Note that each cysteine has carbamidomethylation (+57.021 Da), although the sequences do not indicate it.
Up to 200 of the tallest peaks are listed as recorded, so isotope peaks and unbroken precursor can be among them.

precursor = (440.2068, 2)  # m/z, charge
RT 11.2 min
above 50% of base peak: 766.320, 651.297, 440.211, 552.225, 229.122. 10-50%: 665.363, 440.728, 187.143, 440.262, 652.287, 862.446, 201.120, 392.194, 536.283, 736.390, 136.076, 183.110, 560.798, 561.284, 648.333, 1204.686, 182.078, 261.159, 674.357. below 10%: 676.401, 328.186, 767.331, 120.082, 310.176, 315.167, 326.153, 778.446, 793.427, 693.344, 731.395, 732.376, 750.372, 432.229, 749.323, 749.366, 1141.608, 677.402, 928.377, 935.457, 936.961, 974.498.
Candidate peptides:
1. LDVCMGGK (99%)
Modifications: only the fixed ones
Molecular formula: C35H62N10O12S2
Monoisotopic mass: 878.3990 Da
Mass error: +0.0 ppm
Explained intensity: 53%
Bond coverage: 5 of 7
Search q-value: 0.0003
Precursor neutral mass: 878.399 Da
Residues whose order the peaks leave open: G6-K8
Assigned peaks: 766.320 = y7, 651.297 = y6, 440.211 = precursor++, 552.225 = y5, 229.122 = b2, 201.120 = a2, 392.194 = y4, 261.159 = y3, 328.186 = b3, 310.176 = b3-H2O, 326.153 = y6++

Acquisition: Conditions of this sample: organism: Schwanniomyces etchellsii; strain: CECT 11406; material: yeast cells. Protein digestion was performed with trypsin. Recorded on TripleTOF 6600+.